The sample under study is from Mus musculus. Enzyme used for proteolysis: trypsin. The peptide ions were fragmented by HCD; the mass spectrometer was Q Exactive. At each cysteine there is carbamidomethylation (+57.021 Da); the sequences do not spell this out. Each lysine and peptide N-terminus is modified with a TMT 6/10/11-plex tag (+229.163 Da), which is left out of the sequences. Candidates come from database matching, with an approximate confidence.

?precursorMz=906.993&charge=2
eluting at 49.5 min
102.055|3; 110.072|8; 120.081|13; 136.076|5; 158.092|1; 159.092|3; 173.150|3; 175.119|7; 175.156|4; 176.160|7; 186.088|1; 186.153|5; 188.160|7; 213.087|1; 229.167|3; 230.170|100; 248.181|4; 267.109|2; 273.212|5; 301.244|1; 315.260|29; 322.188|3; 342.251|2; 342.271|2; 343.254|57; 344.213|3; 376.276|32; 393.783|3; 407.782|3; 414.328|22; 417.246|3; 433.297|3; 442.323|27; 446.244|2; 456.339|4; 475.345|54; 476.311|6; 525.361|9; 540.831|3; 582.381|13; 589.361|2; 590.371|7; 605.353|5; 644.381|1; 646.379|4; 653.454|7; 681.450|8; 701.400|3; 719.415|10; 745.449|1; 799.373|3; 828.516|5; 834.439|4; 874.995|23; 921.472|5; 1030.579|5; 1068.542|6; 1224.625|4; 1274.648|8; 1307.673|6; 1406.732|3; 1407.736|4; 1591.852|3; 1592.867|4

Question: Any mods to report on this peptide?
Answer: Yes. The peptide carries the following: oxidation on M3.

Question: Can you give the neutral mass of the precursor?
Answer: 1811.971 Da, obtained as 2 × (m/z − 1.00728).

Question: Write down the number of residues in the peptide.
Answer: Residue count: 12.

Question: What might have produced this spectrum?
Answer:
- LVM[Oxidation]GVFSDEDVK (confidence 99%)

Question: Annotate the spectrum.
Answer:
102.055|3 immonium E; 110.072|8 unassigned; 120.081|13 immonium F; 136.076|5 unassigned; 158.092|1 unassigned; 159.092|3 unassigned; 173.150|3 unassigned; 175.119|7 unassigned; 175.156|4 unassigned; 176.160|7 unassigned; 186.088|1 unassigned; 186.153|5 unassigned; 188.160|7 unassigned; 213.087|1 unassigned; 229.167|3 unassigned; 230.170|100 intact tag; 248.181|4 unassigned; 267.109|2 unassigned; 273.212|5 unassigned; 301.244|1 unassigned; 315.260|29 a1; 322.188|3 unassigned; 342.251|2 unassigned; 342.271|2 unassigned; 343.254|57 b1; 344.213|3 unassigned; 376.276|32 y1; 393.783|3 unassigned; 407.782|3 unassigned; 414.328|22 a2; 417.246|3 unassigned; 433.297|3 unassigned; 442.323|27 b2; 446.244|2 unassigned; 456.339|4 unassigned; 475.345|54 y2; 476.311|6 unassigned; 525.361|9 b3-CH4SO; 540.831|3 unassigned; 582.381|13 b4-CH4SO; 589.361|2 b3; 590.371|7 y3; 605.353|5 unassigned; 644.381|1 unassigned; 646.379|4 b4; 653.454|7 unassigned; 681.450|8 b5-CH4SO; 701.400|3 y4-H2O; 719.415|10 y4; 745.449|1 b5; 799.373|3 unassigned; 828.516|5 b6-CH4SO; 834.439|4 y5; 874.995|23 prec-CH4SO^2; 921.472|5 y6; 1030.579|5 b8-CH4SO; 1068.542|6 y7; 1224.625|4 y9; 1274.648|8 b10-CH4SO; 1307.673|6 y10-CH4SO; 1406.732|3 y11-CH4SO; 1407.736|4 y11-CH4SO isotope; 1591.852|3 unassigned; 1592.867|4 unassigned

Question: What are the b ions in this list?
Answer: b1, b2, b3, b4 and b5.